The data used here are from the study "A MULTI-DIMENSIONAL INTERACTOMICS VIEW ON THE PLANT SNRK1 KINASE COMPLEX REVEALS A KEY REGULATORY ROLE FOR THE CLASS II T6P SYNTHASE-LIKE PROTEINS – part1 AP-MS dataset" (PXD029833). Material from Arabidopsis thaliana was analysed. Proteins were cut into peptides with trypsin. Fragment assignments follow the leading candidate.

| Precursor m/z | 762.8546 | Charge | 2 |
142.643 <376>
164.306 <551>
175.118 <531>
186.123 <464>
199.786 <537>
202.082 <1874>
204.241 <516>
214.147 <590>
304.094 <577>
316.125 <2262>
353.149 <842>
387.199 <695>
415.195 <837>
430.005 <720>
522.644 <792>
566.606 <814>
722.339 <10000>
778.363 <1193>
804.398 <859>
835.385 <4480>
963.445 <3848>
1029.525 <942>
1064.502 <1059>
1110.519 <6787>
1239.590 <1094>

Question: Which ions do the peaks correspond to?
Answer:
175.118	y1
778.363	y8
835.385	y9
963.445	y10
1110.519	y11
202.082	b2
316.125	b3
415.195	b4
387.199	a4

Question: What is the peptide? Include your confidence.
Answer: SNNVFQGSSSSASPR (0.99)

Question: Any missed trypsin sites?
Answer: Count: 0.